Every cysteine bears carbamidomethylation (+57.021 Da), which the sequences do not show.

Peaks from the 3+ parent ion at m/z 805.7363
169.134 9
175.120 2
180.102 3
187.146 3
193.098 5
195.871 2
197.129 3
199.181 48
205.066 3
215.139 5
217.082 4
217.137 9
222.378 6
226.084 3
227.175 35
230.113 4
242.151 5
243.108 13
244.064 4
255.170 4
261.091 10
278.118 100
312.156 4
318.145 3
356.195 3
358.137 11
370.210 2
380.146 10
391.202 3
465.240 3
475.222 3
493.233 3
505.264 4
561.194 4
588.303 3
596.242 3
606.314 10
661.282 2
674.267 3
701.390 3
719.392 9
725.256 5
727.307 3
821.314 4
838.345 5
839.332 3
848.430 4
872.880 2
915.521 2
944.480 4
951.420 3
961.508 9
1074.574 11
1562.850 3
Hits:
- LLYDTLQNILM(+15.99)GYDNQIIMQ (confidence 90%)
Modifications: oxidation on M11; Formula: C107H171N25O34S2; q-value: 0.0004; Protein match: Biotin carboxylase (SMACR_09567, A0A8S8ZG96); Observed mass: 2414.187 Da; Cleavage: one end was not made by the enzyme
Fragment assignments:
ion	m/z
y2+	278.118
y3+	391.202
b2+	227.175
b4+	505.264
b5+	606.314
b6+	719.392
b8+	961.508
b9+	1074.574
y2-NH3+	261.091
b5-H2O+	588.303
b6-H2O+	701.390
b8-NH3+	944.480
a2+	199.181
int(TL-CO)	187.146
int(TL-H2O)	197.129
int(M(+15.99)G)	205.066
int(TL)	215.139
int(DT)	217.082
int(LQ)	242.151
int(QN)	243.108
int(LQN)	356.195
int(DNQ)	358.137
int(YDT)	380.146
int(LYDT)	493.233

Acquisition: The sample was prepared from Sordaria macrospora. Mycelium grown 3 days in BMM, biotin pulse; lysis, Strep-Tactin affinity capture of biotinylated proteins, SDS-PAGE, in-gel trypsin digestion, C18 StageTips; nanoLC C18 on Q Exactive HF, data-dependent top10 HCD; MaxQuant LFQ. The digest was prepared with trypsin. Measured on Q Exactive HF. These are deconvoluted peaks, so an ion of higher charge, the precursor included, can appear at its 1+ m/z.